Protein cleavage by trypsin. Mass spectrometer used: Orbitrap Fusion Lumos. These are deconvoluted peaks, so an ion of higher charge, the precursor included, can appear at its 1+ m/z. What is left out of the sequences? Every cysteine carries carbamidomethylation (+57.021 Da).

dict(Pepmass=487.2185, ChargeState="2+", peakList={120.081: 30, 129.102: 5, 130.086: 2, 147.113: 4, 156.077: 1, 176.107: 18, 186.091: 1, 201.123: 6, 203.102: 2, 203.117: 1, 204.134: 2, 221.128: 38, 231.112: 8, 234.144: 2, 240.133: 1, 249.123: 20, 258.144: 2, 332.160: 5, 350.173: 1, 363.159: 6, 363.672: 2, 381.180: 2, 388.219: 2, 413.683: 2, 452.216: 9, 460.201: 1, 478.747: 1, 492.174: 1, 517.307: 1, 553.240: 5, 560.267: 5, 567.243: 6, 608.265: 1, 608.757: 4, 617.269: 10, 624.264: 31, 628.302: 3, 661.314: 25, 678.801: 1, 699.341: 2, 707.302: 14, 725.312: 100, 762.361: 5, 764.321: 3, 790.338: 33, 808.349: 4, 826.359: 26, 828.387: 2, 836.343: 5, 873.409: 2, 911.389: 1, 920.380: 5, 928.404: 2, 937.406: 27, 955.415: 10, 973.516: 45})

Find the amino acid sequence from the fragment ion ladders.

The neutral mass of the precursor (m/z 487.2185, 2+) is 972.422 Da.

The y series is read from the C-terminus and starts from water plus a proton (19.018):
y1 147.113: +128.095 = K
y2 234.144: +87.031 = S
y3 381.180: +147.036 = M(+15.99)
y4 452.216: +71.036 = A
y5 567.243: +115.027 = D
y6 624.264: +57.021 = G
y7 725.312: +101.048 = T
y8 826.359: +101.047 = T
End of the y ladder to MH+: 147.07 = F

b series, read from the N-terminus, starting from a proton (1.007):
b2 249.123: +248.116 = maybe F + T; order not shown
b3 350.173: +101.050 = T

The matched sequence, FTTGDAM[+15.9949]SK, has a theoretical mass of 972.422 Da.

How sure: 99%
Assigned peaks: 725.31: y7, 221.13: a2, 624.26: y6, 120.08: F immonium, 826.36: y8, 661.31: y7-CH4SO, 249.12: b2, 707.30: y7-H2O, 452.22: y4, 231.11: b2-H2O, 363.16: y7(2+), 567.24: y5, 129.10: y1-H2O, 762.36: y8-CH4SO, 332.16: b3-H2O, 560.27: y6-CH4SO, 147.11: y1, 808.35: y8-H2O, 130.09: y1-NH3, 413.68: y8(2+), 388.22: y4-CH4SO, 203.10: internal TT, 381.18: y3, 234.14: y2, 350.17: b3